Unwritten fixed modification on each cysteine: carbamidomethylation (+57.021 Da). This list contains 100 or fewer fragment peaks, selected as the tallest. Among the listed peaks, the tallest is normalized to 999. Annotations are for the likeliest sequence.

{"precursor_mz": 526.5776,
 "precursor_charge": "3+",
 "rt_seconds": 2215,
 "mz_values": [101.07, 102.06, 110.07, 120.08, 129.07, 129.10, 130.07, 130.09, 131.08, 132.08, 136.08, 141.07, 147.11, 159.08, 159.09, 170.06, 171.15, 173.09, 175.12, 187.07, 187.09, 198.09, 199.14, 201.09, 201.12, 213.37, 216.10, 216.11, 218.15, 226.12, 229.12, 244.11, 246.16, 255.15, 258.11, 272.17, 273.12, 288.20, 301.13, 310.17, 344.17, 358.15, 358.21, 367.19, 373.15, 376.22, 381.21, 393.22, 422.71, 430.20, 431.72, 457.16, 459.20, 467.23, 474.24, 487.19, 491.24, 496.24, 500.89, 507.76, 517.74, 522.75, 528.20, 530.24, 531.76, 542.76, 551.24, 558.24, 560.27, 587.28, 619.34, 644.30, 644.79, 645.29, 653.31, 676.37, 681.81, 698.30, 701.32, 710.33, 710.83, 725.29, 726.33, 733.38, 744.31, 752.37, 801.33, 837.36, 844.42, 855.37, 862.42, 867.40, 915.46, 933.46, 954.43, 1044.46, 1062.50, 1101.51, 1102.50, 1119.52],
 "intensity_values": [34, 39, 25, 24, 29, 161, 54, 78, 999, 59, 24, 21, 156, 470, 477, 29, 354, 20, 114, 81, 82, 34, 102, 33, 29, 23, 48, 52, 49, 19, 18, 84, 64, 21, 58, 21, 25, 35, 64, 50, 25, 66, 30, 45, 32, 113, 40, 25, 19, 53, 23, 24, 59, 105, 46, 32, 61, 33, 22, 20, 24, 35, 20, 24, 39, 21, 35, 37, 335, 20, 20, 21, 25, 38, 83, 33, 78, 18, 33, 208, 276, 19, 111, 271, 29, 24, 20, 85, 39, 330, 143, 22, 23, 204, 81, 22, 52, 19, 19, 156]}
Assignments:
  147.11 y1+ +K
  218.15 y2+ +A
  376.22 y4+ +GT
  491.24 y5+ +D
  619.34 y6+ +K
  310.17 y6++
  676.37 y7+ +G
  733.38 y8+ +G
  367.19 y8++
  862.42 y9+ +E
  431.72 y9++
  933.46 y10+ +A
  467.23 y10++
  1062.50 y11+ +E
  531.76 y11++
  1119.52 y12+ +G
  560.27 y12++
  653.31 y13++ +W
  681.81 y14++ +G
  710.33 y15++ +G
  159.08 b2+ +SA
  216.10 b3+ +G
  273.12 b4+ +G
  459.20 b5+ +W
  129.10 y1-H2O+
  130.09 y1-NH3+
  201.12 y2-NH3+
  358.21 y4-H2O+
  844.42 y9-H2O+
  422.71 y9-H2O++
  915.46 y10-H2O+
  522.75 y11-H2O++
  1101.51 y12-H2O+
  1102.50 y12-NH3+
  644.30 y13-H2O++
  644.79 y13-NH3++
  701.32 y15-H2O++
  141.07 b2-H2O+
  198.09 b3-H2O+
  131.08 a2+
  101.07 internal AG-CO
  129.07 internal AG
  173.09 internal TA
  187.07 internal GE
  201.09 internal EA
  216.11 internal GW-CO
  244.11 internal GW
  258.11 internal GEA
  301.13 internal GGW
  358.15 internal GGWG
  373.15 internal WGE
  102.06 imm E
  159.09 imm W
  645.29 y13-NH3++ isotope
  710.83 y15++ isotope
Top hit: SAGGWGEAEGGKDGTAK (prob. 0.99)
Monoisotopic mass: 1576.7118 Da | Explained intensity: 71% | Cleavages seen: 14 of 16 | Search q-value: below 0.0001 | Precursor neutral mass: 1576.711 Da | Order not shown by the fragments: S1-A2, G14-T15
Likely interfering peptide: VVETEDAYK [z=2] - b2+ 199.14, y3+ 381.21, y4+ 496.24, y6+ 726.33, y7+ 855.37, y8+ 954.43

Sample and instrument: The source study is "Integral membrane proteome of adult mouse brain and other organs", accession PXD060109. Sample: Mus musculus. Recorded for this sample: genotype: wild type; material: skeletal muscle; extract: integral membrane fraction (carbonate-extracted); time: adult. Protease for the digest: trypsin.